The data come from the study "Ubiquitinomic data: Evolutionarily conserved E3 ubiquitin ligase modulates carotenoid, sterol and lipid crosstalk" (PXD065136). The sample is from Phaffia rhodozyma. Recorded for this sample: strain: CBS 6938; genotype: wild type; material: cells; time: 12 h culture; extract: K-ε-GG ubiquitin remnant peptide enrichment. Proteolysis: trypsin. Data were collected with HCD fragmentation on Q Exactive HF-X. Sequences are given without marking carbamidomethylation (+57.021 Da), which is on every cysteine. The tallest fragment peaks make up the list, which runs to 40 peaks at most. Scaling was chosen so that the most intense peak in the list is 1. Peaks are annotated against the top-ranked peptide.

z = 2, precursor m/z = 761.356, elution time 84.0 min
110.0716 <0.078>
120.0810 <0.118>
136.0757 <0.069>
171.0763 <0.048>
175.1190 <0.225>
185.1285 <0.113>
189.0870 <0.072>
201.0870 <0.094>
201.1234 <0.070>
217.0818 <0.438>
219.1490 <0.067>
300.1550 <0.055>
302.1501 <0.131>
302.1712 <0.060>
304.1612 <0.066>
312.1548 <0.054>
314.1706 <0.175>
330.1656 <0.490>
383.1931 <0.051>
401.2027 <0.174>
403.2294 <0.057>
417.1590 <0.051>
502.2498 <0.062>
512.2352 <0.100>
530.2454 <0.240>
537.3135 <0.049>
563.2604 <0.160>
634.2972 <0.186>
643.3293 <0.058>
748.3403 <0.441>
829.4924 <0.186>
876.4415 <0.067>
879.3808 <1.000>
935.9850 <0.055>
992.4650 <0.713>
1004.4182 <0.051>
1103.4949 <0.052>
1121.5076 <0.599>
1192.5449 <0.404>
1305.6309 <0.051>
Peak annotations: y1 +R = 175.1190, y2 +E = 304.1612, y3 +V = 403.2294, y4 +C = 563.2604, y5 +A = 634.2972, y6 +N = 748.3403, y7 +M = 879.3808, y8 +I = 992.4650, y9 +E = 1121.5076, y10 +A = 1192.5449, y11 +L = 1305.6309, b2 +TD = 217.0818, b3 +L = 330.1656, b4 +A = 401.2027, b5 +E = 530.2454, b6 +I = 643.3293, y9-H2O = 1103.4949, b3-H2O = 312.1548, b4-H2O = 383.1931, b5-H2O = 512.2352, a2 = 189.0870, a3 = 302.1712, a5 = 502.2498, LA internal = 185.1285, AE internal = 201.0870, DLA internal = 300.1550, LAE internal = 314.1706
Sequence: TDLAEIMNACVER (99%)
Modified residues: only the fixed ones
Molecular formula: C61H104N18O23S2
Calculated monoisotopic mass: 1520.6963 Da
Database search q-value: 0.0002
Protein match: Aminoimidazole ribonucleotide synthetase (A0A0F7SFQ7)
Residues: 314-326
Species: Phaffia rhodozyma
Precursor neutral mass: 1520.697 Da
Stretches of unproven order: T1-D2